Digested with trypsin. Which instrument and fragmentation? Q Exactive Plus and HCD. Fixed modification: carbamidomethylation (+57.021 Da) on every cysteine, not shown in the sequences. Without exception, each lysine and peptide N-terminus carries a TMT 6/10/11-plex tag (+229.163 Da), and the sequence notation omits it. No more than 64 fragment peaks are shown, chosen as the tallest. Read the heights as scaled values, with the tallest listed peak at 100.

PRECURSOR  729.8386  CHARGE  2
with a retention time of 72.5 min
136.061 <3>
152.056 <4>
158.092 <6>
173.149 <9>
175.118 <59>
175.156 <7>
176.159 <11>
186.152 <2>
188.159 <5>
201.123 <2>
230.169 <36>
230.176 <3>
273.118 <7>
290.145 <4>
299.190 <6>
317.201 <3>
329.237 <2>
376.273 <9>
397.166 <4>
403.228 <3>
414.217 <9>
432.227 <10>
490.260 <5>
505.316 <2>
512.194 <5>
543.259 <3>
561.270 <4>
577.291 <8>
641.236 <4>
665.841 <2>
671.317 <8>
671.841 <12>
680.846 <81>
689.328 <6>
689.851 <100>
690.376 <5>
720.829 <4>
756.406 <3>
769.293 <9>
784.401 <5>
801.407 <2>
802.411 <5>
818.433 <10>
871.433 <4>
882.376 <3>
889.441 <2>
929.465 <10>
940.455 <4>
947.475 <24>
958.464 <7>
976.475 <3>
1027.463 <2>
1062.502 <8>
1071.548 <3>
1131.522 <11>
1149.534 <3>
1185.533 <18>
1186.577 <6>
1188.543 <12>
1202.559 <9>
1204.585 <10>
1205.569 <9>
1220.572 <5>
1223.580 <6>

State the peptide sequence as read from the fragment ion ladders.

The neutral mass of the precursor (m/z 729.8386, 2+) is 1457.663 Da.

For the y series, read from the C-terminus and start from water plus a proton (19.018):
y1 175.118: +156.100 = R
y2 290.145: +115.027 = D
y3 403.228: +113.083 = L/I
y4 490.260: +87.032 = S
y5 577.291: +87.031 = S
y6 690.376: +113.085 = L/I
y7 818.433: +128.057 = Q
y8 947.475: +129.042 = E
y9 1062.502: +115.027 = D
How far from the last y ion to MH+? 396.17 = S(+79.97) with the terminal +229.16

Beginning at a proton (1.007), read the b ions from the N-terminus:
b1 397.166: +396.159 = S(+79.97) with the terminal +229.16
b2 512.194: +115.028 = D
b3 641.236: +129.042 = E
b4 769.293: +128.057 = Q
b5 882.376: +113.083 = L/I

It matches S[+79.9663]DEQLSSLDR, which is 1457.660 Da by calculation. These steps cannot tell L from I.

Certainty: very strong
Explained peaks:
y1+	175.12
y2+	290.15
y3+	403.23
y4+	490.26
y5+	577.29
y6+	690.38
y7+	818.43
y8+	947.48
y9+	1062.50
b1+	397.17
b2+	512.19
b3+	641.24
b4+	769.29
b5+	882.38
y1-NH3+	158.09
y2-NH3+	273.12
y7-NH3+	801.41
y8-H2O+	929.47
b2-H3PO4+	414.22
b3-H3PO4+	543.26
b4-H3PO4+	671.32
b5-H3PO4+	784.40
b6-H3PO4+	871.43
b7-H3PO4+	958.46
b8-H3PO4+	1071.55
b9-H3PO4+	1186.58
parent-H3PO4++	680.85
parent-H2O++	720.83
internal-LS	201.12
cleaved tag	230.17